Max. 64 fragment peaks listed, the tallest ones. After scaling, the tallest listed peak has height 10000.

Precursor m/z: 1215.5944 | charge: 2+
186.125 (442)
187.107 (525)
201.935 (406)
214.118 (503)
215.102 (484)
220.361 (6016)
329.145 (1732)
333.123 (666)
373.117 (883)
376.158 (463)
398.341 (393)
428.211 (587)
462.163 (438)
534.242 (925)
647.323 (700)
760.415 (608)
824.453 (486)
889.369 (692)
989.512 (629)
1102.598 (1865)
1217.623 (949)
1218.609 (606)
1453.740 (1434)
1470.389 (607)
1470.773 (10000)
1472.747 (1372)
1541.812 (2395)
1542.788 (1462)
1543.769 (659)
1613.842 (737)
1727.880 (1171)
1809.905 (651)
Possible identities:
1. DVNVEM[+15.9949]NAAPGVDLTQLLNNMR [99%]
PTMs: oxidation on M6
Mass error: +2.6 ppm
Neutral mass: 2429.174 Da
Peptide ends: one end was not made by the enzyme
What each peak is: 1470.773 [y(13)] | 1541.812 [y(14)] | 1102.598 [y(9)] | 329.145 [b(3)] | 1453.740 [y(13)-NH3] | 1217.623 [y(10)] | 534.242 [y(4)] | 647.323 [y(5)] | 889.369 [b(8)] | 333.123 [int M[+15.9949]NA] | 989.512 [y(8)] | 760.415 [y(6)] | 428.211 [b(4)] | 187.107 [a(2)] | 214.118 [int VN] | 215.102 [b(2)] | 186.125 [int VN-CO] | 462.163 [int EM[+15.9949]NA]

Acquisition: The sample analysed here came from Plasmodium falciparum 3D7. Protease: trypsin. Instrument: Q Exactive HF (fragmentation by HCD).